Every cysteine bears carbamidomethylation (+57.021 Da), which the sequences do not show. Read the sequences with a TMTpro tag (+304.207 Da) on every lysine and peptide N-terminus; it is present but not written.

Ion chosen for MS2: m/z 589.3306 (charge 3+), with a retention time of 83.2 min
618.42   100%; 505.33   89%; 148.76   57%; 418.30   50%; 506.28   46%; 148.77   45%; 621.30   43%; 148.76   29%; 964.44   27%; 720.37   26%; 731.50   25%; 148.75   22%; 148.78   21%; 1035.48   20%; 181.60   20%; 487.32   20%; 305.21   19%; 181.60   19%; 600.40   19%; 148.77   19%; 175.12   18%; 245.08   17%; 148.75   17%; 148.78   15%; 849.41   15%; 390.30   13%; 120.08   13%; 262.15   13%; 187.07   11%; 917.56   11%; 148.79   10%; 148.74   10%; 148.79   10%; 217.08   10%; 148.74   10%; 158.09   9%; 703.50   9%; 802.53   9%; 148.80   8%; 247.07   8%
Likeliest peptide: LSLLADEVDMLSR
Conf.: firm, 99%
Formula: C70[13C]7H133N17[15N]2O25S
Mass error: +4.7 ppm
Protein match: Myotubularin-related protein 10 (Mtmr10, Q7TPM9)
Residues: 678-690
Organism: Mus musculus
Fragment annotation: y1-NH3 = 158.09 | y1 = 175.12 | int(AD) = 187.07 | int(DE-CO) = 217.08 | int(DE) = 245.08 | int(DM) = 247.07 | y2 = 262.15 | whole tag = 305.21 | a1 = 390.30 | b1 = 418.30 | b2-H2O = 487.32 | b2 = 505.33 | y4 = 506.28 | b3-H2O = 600.40 | b3 = 618.42 | y5 = 621.30 | a4 = 703.50 | y6 = 720.37 | b4 = 731.50 | b5 = 802.53 | y7 = 849.41 | b6 = 917.56 | y8 = 964.44 | y9 = 1035.48

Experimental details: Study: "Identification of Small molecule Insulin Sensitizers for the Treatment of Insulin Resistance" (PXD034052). Origin (species): Mus musculus. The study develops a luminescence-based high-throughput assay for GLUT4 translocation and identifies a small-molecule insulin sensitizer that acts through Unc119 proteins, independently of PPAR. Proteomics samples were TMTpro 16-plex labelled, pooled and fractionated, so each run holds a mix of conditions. The sample: multiplex: pooled TMTpro-16plex channels of mixed experimental conditions. Protease for the digest: trypsin. The peptide ions were fragmented by HCD; the mass spectrometer was Orbitrap Eclipse.